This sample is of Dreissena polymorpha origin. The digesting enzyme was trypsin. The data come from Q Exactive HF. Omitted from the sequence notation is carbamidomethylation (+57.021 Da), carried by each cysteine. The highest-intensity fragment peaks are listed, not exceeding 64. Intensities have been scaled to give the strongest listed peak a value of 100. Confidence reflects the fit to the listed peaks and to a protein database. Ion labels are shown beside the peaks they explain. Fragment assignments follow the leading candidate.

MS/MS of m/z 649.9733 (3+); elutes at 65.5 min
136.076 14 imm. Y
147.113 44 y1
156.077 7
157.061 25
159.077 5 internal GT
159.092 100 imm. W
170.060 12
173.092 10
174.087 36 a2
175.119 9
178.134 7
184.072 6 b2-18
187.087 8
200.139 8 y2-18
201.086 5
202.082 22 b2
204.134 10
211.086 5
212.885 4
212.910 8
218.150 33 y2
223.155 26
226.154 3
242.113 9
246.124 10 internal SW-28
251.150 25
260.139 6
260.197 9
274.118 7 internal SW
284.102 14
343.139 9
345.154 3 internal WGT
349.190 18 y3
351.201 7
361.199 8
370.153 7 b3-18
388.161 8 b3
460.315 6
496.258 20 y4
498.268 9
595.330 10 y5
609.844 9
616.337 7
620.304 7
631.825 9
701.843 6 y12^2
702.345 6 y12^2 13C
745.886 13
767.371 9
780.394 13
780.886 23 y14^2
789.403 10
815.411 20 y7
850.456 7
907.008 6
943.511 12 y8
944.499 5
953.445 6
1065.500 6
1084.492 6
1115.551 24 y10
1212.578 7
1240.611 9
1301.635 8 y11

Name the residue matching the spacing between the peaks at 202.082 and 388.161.
The gap is 186.079, which matches tryptophan (W), residue mass 186.079.

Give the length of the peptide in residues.
A total of 17 residues.

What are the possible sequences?
NSWGTTWGDKGYVFMAK
Confidence: very strong, 99%

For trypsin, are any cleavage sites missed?
1 found, after K10.